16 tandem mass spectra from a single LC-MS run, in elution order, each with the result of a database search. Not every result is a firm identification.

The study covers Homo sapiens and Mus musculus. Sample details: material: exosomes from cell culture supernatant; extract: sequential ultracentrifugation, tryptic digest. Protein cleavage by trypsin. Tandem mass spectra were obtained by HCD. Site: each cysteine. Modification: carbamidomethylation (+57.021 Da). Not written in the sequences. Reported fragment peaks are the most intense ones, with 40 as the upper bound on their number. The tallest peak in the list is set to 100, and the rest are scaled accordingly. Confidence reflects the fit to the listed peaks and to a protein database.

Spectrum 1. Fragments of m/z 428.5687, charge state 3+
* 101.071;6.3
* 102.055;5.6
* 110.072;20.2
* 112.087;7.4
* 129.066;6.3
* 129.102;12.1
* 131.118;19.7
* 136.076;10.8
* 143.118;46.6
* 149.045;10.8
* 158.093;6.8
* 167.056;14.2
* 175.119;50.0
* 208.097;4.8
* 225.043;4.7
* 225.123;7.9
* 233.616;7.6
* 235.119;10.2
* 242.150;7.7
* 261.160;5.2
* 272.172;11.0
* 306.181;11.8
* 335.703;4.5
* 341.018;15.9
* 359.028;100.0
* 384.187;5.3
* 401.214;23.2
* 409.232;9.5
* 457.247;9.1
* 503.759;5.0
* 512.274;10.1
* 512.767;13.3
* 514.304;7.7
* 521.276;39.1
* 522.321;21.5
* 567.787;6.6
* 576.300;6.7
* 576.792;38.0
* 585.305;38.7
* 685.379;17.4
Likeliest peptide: LQQNERLPER selected as M+1
How sure: 99%
Cleavages seen: 7 of 9
Ion assignments: 101.07 immonium Q, 102.06 immonium E, 112.09 immonium R-NH3, 158.09 y1-NH3, 175.12 y1, 225.12 b2-NH3, 242.15 b2, 335.70 y5++, 384.19 y3-NH3, 401.21 y3, 457.25 y7++, 512.27 y8-H2O++, 512.77 y8-NH3++, 514.30 y4, 521.28 y8++, 576.30 y9-H2O++, 576.79 y9-NH3++, 585.31 y9++

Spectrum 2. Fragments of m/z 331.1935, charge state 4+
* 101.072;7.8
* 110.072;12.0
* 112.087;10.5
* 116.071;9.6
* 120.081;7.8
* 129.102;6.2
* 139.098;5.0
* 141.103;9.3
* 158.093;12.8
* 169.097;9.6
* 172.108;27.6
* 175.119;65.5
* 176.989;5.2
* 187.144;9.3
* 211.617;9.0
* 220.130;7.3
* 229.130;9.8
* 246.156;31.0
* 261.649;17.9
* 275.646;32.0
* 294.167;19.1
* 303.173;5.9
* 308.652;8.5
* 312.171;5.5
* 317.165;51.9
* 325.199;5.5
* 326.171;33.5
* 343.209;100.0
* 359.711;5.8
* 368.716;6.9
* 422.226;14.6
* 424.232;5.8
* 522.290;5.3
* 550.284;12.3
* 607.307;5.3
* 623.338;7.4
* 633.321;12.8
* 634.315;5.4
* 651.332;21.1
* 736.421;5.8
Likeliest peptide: RHQQTITIPAR selected as M+1
How sure: 99%
Cleavages seen: 7 of 10; Organism: Bos taurus
Ion assignments: 101.07 immonium Q, 110.07 immonium H, 112.09 immonium R-NH3, 141.10 internal PA-CO, 158.09 y1-NH3, 169.10 internal PA, 172.11 y3++, 175.12 y1, 211.62 b3++, 229.13 y2-NH3, 246.16 y2, 275.65 b4++, 294.17 b2, 317.17 b5-H2O++, 325.20 y3-H2O, 326.17 b5++, 343.21 y3, 422.23 b3, 424.23 b7-H2O++, 522.29 a4, 550.28 b4, 623.34 a5, 633.32 b5-H2O, 651.33 b5

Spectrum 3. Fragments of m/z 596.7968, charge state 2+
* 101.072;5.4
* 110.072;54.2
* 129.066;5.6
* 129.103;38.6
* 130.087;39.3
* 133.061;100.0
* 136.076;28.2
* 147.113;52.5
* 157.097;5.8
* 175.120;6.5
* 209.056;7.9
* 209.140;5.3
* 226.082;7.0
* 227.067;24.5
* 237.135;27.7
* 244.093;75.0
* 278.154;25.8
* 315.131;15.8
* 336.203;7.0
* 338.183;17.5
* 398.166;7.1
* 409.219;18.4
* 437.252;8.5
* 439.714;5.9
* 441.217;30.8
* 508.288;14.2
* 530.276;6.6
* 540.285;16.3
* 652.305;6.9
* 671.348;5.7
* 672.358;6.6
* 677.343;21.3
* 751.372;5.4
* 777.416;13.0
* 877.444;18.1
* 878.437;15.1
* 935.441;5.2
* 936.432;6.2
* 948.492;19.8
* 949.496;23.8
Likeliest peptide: DQATVHVYMK selected as M+1
How sure: 99%
Cleavages seen: 7 of 9
Ion assignments: 101.07 immonium Q, 110.07 immonium H, 129.10 y1-H2O, 130.09 y1-NH3, 136.08 immonium Y, 147.11 y1, 209.14 internal VH-CO, 226.08 b2-H2O, 227.07 b2-NH3, 237.14 internal VH, 244.09 b2, 278.15 y2, 315.13 b3, 336.20 internal VHV, 338.18 internal TVH, 398.17 b4-H2O, 409.22 internal ATVH, 437.25 internal TVHV, 441.22 y3, 540.29 y4, 652.31 b6, 677.34 y5, 751.37 b7, 948.49 y8, 949.50 y8 isotope

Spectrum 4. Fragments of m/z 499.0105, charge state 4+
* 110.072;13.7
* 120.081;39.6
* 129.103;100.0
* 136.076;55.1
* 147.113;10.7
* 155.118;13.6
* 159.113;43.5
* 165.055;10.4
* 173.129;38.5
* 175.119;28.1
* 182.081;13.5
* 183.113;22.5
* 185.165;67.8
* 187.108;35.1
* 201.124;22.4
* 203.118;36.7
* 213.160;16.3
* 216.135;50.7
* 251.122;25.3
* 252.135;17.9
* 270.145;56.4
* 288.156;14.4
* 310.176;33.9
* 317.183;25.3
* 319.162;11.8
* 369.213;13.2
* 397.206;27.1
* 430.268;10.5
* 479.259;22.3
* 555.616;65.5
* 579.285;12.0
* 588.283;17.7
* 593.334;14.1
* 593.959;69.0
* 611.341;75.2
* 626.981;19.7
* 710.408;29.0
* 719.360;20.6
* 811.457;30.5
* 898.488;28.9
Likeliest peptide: no peptide assigned

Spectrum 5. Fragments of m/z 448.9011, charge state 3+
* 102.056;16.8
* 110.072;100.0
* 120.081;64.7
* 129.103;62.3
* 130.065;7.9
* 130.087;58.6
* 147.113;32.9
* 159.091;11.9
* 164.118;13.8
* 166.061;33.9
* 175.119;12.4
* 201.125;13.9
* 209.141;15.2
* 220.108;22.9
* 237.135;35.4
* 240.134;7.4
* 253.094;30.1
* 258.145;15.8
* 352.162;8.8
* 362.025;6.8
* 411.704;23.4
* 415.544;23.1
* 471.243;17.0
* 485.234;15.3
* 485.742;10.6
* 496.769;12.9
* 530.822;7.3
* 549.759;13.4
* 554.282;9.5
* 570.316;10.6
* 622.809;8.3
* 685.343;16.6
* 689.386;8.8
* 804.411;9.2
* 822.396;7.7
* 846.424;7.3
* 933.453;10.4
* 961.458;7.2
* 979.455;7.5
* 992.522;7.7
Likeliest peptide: VHDIRWNFEK selected as M+1
How sure: 85%
Cleavages seen: 4 of 9
Ion assignments: 102.06 immonium E, 110.07 immonium H, 120.08 immonium F, 129.10 y1-H2O, 130.09 y1-NH3, 147.11 y1, 159.09 immonium W, 209.14 a2, 237.14 b2, 253.09 internal HD, 258.15 y2-H2O, 352.16 b3, 415.54 y9+++, 496.77 y7++, 554.28 y8++, 570.32 internal IRWN, 622.81 y9++, 992.52 y7

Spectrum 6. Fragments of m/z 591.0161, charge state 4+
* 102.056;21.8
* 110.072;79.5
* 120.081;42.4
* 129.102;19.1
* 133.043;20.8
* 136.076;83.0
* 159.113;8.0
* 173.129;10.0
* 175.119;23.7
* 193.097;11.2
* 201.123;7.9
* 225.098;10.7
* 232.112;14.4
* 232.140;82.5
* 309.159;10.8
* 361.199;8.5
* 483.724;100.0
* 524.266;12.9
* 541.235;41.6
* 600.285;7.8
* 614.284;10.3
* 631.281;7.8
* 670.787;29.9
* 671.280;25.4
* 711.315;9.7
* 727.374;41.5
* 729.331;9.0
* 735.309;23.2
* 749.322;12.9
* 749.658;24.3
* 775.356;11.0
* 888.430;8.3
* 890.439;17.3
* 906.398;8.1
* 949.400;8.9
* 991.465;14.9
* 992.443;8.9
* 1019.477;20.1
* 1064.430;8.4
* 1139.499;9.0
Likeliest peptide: none found

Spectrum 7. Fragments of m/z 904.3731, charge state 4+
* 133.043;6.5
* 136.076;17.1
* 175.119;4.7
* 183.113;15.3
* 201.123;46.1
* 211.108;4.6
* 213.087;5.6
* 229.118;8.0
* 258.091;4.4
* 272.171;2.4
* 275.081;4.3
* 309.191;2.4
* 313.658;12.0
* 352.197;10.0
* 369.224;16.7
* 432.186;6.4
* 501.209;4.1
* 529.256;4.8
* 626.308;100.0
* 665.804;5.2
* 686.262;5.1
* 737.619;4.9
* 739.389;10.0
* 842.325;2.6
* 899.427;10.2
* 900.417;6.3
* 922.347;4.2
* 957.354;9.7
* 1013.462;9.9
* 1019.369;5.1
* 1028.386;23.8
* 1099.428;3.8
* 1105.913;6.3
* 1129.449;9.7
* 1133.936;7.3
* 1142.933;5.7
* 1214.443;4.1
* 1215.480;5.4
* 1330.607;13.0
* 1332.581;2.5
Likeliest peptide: EVPDACFNHN(+0.98)GEHRCENTDPGYNCLPCPPR selected as M+1
How sure: 65%
Competing matches: EVPDACFN(+0.98)HNGEHRCENTDPGYNCLPCPPR selected as M+1, probability 15%; EVPDACFNHNGEHRCEN(+0.98)TDPGYNCLPCPPR selected as M+1, probability 10%
Organism: Homo sapiens
Ion assignments for the leading candidate: 133.04 immonium C(cam), 136.08 immonium Y, 175.12 y1, 201.12 a2, 211.11 b2-H2O, 213.09 internal PD, 229.12 b2, 258.09 internal PC, 272.17 y2, 275.08 internal NC, 313.66 y5++, 352.20 y3-NH3, 369.22 y3, 432.19 internal PGYN, 529.26 y4, 626.31 y5, 665.80 y11++, 686.26 b12++, 739.39 y6, 899.43 y7, 1013.46 y8, 1133.94 b19-NH3++, 1330.61 y11

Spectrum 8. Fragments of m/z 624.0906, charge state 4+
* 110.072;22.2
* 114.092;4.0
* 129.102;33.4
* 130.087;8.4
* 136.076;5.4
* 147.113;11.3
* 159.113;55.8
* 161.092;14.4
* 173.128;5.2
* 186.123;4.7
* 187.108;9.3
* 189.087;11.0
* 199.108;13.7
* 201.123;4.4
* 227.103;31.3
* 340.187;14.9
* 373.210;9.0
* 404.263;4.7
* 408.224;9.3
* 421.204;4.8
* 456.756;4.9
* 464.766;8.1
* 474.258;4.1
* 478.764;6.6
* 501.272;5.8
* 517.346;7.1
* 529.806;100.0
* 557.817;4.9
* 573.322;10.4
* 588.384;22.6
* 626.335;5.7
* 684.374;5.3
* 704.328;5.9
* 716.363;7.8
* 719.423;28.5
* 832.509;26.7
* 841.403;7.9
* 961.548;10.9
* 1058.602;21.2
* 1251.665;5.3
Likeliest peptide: ITSATEENVFVKYTATLLVTYK selected as M+2
How sure: 60%
Competing matches: LSTIKNANMVAVLDQGKITEYGK, probability 15%
Different peptides fit this precursor.
Ion assignments for the leading candidate: 129.10 y1-H2O, 130.09 y1-NH3, 136.08 immonium Y, 147.11 y1, 373.21 b4, 474.26 b5, 719.42 y6-NH3

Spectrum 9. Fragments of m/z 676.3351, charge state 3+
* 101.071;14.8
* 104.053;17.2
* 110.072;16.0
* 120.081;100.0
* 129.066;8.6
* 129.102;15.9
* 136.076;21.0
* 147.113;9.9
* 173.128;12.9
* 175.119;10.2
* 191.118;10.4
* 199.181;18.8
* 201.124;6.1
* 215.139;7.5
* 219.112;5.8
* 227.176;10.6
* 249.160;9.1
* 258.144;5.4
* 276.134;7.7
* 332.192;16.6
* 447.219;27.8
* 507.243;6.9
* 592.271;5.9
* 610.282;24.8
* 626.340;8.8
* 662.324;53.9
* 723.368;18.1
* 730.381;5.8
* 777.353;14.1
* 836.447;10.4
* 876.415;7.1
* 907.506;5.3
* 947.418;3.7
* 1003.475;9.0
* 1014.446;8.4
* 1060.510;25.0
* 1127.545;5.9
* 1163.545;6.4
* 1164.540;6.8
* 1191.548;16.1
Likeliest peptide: ITFRPDSADGMLLYN(+0.98)GQK
How sure: 99%
Cleavages seen: 10 of 17
Ion assignments: 101.07 immonium Q, 104.05 immonium M, 120.08 immonium F, 129.10 y1-H2O, 136.08 immonium Y, 147.11 y1, 199.18 internal LL-CO, 215.14 b2, 227.18 internal LL, 258.14 y2-NH3, 332.19 y3, 447.22 y4, 610.28 y5, 723.37 y6, 730.38 b6, 836.45 y7, 1003.48 b9, 1060.51 b10, 1163.55 a11, 1164.54 a11 isotope, 1191.55 b11

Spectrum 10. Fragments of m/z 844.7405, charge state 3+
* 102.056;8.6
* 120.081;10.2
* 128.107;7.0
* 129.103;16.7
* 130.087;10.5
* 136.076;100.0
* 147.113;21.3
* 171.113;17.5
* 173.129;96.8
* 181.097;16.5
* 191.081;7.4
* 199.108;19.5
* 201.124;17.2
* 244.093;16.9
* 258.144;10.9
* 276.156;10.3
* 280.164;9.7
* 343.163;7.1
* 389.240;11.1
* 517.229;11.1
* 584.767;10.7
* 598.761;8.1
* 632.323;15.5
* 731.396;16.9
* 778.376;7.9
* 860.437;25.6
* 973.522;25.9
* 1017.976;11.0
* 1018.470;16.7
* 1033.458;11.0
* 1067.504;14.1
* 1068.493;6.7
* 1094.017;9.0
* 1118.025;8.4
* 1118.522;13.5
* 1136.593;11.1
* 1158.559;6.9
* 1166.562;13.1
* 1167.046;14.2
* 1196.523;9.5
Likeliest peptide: not identified

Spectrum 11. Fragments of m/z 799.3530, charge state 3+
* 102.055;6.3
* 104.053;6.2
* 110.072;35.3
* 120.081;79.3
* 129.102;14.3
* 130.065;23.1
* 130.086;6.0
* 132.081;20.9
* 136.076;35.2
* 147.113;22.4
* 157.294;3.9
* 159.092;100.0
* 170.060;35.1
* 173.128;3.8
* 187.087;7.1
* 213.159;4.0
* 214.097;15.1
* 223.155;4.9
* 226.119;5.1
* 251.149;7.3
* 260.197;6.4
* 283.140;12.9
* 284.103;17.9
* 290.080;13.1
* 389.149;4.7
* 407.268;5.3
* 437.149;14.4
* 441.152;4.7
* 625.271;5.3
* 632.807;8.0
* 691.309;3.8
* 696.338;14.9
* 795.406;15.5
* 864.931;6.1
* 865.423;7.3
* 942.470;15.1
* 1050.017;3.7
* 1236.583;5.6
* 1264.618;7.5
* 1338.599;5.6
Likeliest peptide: WNDTECHLTMYFVCEFIK selected as M+3
How sure: 90%
Cleavages seen: 7 of 17; Organism: Homo sapiens
Ion assignments: 102.06 immonium E, 104.05 immonium M, 110.07 immonium H, 120.08 immonium F, 129.10 y1-H2O, 130.09 y1-NH3, 136.08 immonium Y, 147.11 y1, 159.09 immonium W, 223.16 internal HL-CO, 251.15 internal HL, 260.20 y2, 284.10 b2-NH3, 290.08 internal EC, 389.15 internal VCE, 407.27 y3, 437.15 internal CEF, 696.34 y5, 795.41 y6, 942.47 y7, 1236.58 y9

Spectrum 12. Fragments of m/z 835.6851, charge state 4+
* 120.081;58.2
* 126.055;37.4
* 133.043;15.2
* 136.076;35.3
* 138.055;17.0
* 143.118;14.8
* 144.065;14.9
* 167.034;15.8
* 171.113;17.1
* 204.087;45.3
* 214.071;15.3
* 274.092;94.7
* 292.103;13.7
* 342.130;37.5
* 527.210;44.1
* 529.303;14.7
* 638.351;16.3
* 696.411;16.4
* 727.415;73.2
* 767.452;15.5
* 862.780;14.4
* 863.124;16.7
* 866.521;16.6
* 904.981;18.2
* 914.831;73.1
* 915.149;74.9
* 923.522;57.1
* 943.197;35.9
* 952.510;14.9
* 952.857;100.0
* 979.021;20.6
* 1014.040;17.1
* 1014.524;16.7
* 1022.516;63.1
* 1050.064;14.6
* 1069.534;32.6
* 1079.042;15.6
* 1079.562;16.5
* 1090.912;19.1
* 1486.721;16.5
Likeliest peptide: unidentified

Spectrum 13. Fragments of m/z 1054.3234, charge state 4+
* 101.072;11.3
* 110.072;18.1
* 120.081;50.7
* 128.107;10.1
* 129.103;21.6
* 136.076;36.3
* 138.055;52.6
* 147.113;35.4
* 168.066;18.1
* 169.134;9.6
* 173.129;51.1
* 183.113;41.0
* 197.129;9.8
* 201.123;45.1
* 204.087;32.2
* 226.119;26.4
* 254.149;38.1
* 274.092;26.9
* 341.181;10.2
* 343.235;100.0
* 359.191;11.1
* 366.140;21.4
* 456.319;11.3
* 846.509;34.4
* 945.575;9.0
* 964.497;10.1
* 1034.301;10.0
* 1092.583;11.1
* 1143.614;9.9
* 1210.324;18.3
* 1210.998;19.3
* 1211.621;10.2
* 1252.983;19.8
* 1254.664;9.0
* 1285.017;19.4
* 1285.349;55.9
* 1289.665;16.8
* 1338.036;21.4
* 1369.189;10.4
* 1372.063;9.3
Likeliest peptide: VTASPQSLCALRAVDQSVLLMRPEAELSAATVYNLLPVK selected as M+3
How sure: 60%
Ion assignments: 101.07 immonium Q, 129.10 y1-H2O, 136.08 immonium Y, 147.11 y1, 169.13 internal PV-CO, 173.13 a2, 183.11 b2-H2O, 197.13 internal PV, 201.12 b2, 226.12 internal PQ, 254.15 b3-H2O, 341.18 b4-H2O, 343.24 y3, 359.19 b4, 456.32 y4, 846.51 y7, 945.58 y8, 1285.02 y35+++, 1285.35 y35+++ isotope

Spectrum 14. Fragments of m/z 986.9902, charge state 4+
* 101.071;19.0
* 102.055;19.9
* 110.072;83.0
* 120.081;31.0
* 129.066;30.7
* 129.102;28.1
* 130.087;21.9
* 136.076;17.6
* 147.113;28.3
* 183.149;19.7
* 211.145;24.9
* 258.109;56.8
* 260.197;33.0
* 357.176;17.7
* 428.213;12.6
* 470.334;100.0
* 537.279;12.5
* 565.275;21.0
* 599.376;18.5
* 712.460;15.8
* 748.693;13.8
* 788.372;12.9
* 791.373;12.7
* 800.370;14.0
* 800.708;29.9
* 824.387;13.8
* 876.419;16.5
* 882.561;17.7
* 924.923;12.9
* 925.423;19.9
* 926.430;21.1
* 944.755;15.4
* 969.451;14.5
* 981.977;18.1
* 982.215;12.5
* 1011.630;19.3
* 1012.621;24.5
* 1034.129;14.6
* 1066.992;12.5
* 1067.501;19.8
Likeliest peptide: GAEVAHFMNALRYDAMALGNHEFDNGVEGLIEPLLK selected as M+3
How sure: 55%
Competing matches: GAEVAHFMNALRYDAMALGNHEFDN(+0.98)GVEGLIEPLLK selected as M+2, probability 15%; GAEVAHFMN(+0.98)ALRYDAMALGNHEFDNGVEGLIEPLLK selected as M+2, probability 10%; GAEVAHFMNALRYDAMALGN(+0.98)HEFDNGVEGLIEPLLK selected as M+2, probability 5%
A deamidated peptide is hard to tell from a heavier isotope of the unmodified one.
Organism: Homo sapiens
Ion assignments for the leading candidate: 101.07 a2, 102.06 immonium E, 110.07 immonium H, 120.08 immonium F, 129.07 b2, 129.10 y1-H2O, 130.09 y1-NH3, 136.08 immonium Y, 147.11 y1, 183.15 internal PL-CO, 211.15 internal PL, 258.11 b3, 260.20 y2, 357.18 b4, 428.21 b5, 470.33 y4, 537.28 a6, 565.28 b6, 599.38 y5, 712.46 y6, 788.37 b14++, 800.37 b22+++, 800.71 b22+++ isotope, 882.56 y8, 924.92 b17++, 925.42 b17++ isotope, 944.76 b26+++, 981.98 precursor-NH3++++, 1066.99 b20++, 1067.50 b20++ isotope

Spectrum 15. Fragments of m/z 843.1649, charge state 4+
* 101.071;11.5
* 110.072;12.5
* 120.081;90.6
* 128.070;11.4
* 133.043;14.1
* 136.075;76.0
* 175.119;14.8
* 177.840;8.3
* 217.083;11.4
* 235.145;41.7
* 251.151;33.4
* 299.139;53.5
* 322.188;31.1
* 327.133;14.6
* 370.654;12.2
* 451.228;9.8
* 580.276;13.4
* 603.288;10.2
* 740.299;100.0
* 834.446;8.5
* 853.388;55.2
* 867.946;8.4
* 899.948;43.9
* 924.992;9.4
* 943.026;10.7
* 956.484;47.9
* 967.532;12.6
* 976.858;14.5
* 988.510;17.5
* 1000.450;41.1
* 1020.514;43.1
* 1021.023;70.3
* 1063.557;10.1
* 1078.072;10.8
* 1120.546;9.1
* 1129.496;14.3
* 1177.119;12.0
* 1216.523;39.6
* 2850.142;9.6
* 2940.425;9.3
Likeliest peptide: YVGNM(+15.99)HGNEVLGRELLLQLSEFLCEEFR selected as M+1
How sure: 80%
Competing matches: YVGNMH(+15.99)GNEVLGRELLLQLSEFLCEEFR selected as M+1, probability 5%
The site of the modification is ambiguous.
Organism: Mus musculus
Ion assignments for the leading candidate: 101.07 immonium Q, 110.07 immonium H, 120.08 immonium F, 133.04 immonium C(cam), 136.08 immonium Y, 175.12 y1, 217.08 internal SE, 235.15 a2, 322.19 y2, 370.65 y5++, 451.23 y3, 580.28 y4, 740.30 y5, 853.39 y6, 899.95 b16++, 956.48 b17++, 1000.45 y7, 1020.51 b18++, 1021.02 b18++ isotope, 1129.50 y8, 1216.52 y9

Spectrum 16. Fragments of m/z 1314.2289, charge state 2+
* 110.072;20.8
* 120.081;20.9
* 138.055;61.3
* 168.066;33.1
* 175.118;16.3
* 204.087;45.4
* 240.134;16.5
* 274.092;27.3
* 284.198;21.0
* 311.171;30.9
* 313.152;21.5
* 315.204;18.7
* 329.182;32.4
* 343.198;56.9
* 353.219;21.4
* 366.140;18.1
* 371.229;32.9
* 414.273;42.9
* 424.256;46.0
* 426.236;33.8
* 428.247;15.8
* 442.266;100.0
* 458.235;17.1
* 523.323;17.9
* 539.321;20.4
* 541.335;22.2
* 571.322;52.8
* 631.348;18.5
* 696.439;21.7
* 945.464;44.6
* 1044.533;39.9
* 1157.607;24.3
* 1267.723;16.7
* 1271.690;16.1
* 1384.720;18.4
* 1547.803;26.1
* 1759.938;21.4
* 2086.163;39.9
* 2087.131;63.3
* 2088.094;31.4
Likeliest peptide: VASALVPSQLIYNLIVSATDLGPER selected as M+1
How sure: 80%
Competing matches: VASALVPSQ(+0.98)LIYNLIVSATDLGPER, probability 5%
A deamidated peptide is hard to tell from a heavier isotope of the unmodified one.
Ion assignments for the leading candidate: 175.12 y1, 240.13 b3-H2O, 284.20 internal ALV, 311.17 b4-H2O, 313.15 internal PSQ, 329.18 b4, 343.20 internal ASAL, 371.23 internal SALV, 414.27 a5, 424.26 b5-H2O, 426.24 internal PSQL, 442.27 b5, 458.24 y4, 523.32 b6-H2O, 539.32 internal PSQLI, 541.34 b6, 571.32 y5, 945.46 y9, 1044.53 y10, 1157.61 y11, 1547.80 y14